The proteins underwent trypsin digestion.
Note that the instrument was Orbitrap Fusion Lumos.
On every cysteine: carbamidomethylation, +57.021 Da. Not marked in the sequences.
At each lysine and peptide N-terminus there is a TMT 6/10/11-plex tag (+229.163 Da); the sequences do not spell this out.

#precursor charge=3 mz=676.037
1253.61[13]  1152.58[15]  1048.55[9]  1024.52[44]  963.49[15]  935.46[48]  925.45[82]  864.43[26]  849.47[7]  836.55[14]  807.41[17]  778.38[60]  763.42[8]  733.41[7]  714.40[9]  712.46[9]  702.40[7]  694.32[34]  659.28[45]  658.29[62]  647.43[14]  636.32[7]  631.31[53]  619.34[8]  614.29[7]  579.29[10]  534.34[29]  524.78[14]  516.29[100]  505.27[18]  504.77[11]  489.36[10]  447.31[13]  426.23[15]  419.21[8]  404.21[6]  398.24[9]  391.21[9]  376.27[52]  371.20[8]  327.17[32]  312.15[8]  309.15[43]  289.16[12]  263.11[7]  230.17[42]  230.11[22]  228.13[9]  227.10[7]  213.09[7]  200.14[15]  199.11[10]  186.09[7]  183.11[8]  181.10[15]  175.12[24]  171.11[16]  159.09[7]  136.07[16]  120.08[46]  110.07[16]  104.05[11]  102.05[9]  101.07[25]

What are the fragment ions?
{"376.27": "y1", "447.31": "y2", "534.34": "y3", "647.43": "y4", "579.29": "b3", "694.32": "b4", "807.41": "b5", "935.46": "b6", "1048.55": "b7", "101.07": "imm. Q", "102.05": "imm. E", "104.05": "imm. M", "120.08": "imm. F", "230.17": "whole tag"}

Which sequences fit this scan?
FDSDLQLAMELSAK, 0.99

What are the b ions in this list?
b3, b4, b5, b6 and b7.

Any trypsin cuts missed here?
Missed cleavages: none.

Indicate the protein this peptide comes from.
Ankyrin repeat domain-containing protein (ANKRD13A, A0ABI7ZR97), residues 550 to 563.